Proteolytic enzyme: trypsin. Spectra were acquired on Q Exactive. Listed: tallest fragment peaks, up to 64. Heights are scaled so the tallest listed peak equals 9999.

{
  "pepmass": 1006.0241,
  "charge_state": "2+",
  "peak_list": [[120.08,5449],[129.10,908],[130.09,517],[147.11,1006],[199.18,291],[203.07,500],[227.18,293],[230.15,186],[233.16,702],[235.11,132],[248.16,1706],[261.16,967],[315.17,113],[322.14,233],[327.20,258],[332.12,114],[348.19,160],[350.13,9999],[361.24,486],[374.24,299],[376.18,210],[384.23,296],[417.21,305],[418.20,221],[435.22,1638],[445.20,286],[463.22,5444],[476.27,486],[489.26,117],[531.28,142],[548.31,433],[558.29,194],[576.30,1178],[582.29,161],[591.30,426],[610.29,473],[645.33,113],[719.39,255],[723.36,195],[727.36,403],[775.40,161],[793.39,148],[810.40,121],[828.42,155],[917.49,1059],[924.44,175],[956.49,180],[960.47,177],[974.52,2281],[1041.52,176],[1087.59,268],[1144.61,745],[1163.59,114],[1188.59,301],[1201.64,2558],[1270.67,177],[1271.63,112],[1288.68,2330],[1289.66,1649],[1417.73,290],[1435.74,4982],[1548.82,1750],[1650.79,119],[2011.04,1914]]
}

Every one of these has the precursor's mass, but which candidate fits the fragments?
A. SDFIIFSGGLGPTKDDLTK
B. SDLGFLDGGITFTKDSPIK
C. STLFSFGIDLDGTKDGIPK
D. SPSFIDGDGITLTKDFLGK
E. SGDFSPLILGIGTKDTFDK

Option: A; peptide: SDFIIFSGGLGPTKDDLTK. Tally of matched b and y ions: 22 for A, 2 for B, 1 for C, 1 for D and 1 for E.

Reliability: 0.99
Ions assigned: immonium F at 120.08, y1-H2O at 129.10, y1-NH3 at 130.09, y1 at 147.11, II-CO internal at 199.18, b2 at 203.07, II internal at 227.18, y2-H2O at 230.15, FI-CO internal at 233.16, FS internal at 235.11, y2 at 248.16, FI internal at 261.16, SGGL internal at 315.17, a3 at 322.14, PTK internal at 327.20, b3-H2O at 332.12, IFS internal at 348.19, b3 at 350.13, y3 at 361.24, FII internal at 374.24, DFI internal at 376.18, GPTK internal at 384.23, a4 at 435.22, b4-H2O at 445.20, b4 at 463.22, y4 at 476.27, a5 at 548.31, b5-H2O at 558.29, b5 at 576.30, y5 at 591.30, y6 at 719.39, b6 at 723.36, b7 at 810.40, y8 at 917.49, b9 at 924.44, y9-H2O at 956.49, y9 at 974.52, y10 at 1087.59, y11 at 1144.61, y12 at 1201.64, y13-H2O at 1270.67, y13-NH3 at 1271.63, y13 at 1288.68, y14-H2O at 1417.73, y14 at 1435.74, y15 at 1548.82, b16 at 1650.79, precursor at 2011.04